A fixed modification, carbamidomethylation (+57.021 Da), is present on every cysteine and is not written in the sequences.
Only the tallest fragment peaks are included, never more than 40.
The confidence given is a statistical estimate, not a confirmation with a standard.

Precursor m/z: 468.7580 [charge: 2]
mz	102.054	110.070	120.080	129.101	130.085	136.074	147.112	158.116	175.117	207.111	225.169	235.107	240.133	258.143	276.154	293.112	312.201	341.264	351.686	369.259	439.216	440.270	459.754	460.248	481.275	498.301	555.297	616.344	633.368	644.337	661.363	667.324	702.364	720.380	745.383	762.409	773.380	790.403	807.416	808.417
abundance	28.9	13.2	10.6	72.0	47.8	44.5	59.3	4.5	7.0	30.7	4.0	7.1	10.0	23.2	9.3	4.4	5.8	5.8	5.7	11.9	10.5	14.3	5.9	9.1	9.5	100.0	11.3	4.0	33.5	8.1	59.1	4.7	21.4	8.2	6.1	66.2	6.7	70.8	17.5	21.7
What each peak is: b4 (498.30); y1-H2O (129.10); b6 (790.40); a6 (762.41); y1 (147.11); b5 (661.36); y1-NH3 (130.09); Y immonium (136.07); a5 (633.37); E immonium (102.05); y2-H2O (258.14); b3 (369.26); y3 (439.22); b4-NH3 (481.28); y2 (276.15); precursor-NH3 2+ (460.25); b5-NH3 (644.34); b6-NH3 (773.38); precursor-H2O 2+ (459.75); a3 (341.26); y5 (667.32); internal-EY (293.11)
Interpretation: RLVEYEK
Confidence: 99%
Alternatives: none close
Mods: none
Error: -6.6 ppm
Share of listed intensity explained: 77%
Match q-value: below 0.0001
Order not shown by the fragments: R1-L2

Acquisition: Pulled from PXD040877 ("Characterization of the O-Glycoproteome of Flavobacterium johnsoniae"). Sampled organism(s): Flavobacterium johnsoniae UW101. The sample: strain: UW101; material: soluble fraction; extract: SDS-PAGE gel bands, trypsin digest. Enzyme: trypsin. Instrument | Orbitrap Fusion Lumos.